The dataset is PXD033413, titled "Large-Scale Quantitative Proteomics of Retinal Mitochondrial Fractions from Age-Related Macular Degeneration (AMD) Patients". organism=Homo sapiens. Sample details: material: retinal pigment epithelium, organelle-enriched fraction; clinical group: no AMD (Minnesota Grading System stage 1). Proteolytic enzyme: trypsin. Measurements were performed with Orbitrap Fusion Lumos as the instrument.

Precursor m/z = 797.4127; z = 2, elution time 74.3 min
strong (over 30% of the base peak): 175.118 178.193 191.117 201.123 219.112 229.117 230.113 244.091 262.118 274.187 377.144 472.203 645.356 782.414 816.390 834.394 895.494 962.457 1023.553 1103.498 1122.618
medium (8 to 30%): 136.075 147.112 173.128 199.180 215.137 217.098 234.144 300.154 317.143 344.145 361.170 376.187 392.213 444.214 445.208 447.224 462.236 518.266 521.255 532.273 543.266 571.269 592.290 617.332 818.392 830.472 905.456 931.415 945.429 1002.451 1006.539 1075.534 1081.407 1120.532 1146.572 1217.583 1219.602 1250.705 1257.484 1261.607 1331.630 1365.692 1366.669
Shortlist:
1) DLDQVQLHLEEVR, very high
Modifications: none | Formula: C68H112N20O24 | Backbone bonds with an ion: 10 of 12 | Protein: Ventricular zone-expressed PH domain-containing protein homolog 1 (VEPH1, Q14D04) | Neutral mass: 1592.811 Da | Stretches of unproven order: D1-L2
What each peak is:
175.118  y_1
201.123  a_2
229.117  b_2
274.187  y_2
344.145  b_3
472.203  b_4
532.273  y_4
571.269  b_5
617.332  y_10-NH3²⁺
645.356  y_5
782.414  y_6
895.494  y_7
1006.539  y_8-NH3
1023.553  y_8
1122.618  y_9
1365.692  y_11
Likely interfering peptide: AFLDALQNQAEASSK/2 at m/z 796.90, with y_1 147.112, b_2 219.112, y_2 234.144, y_4 392.213, b_4 447.224, y_5 521.255, y_6 592.290, y_8 834.394, y_9 962.457, y_10 1075.534, y_11 1146.572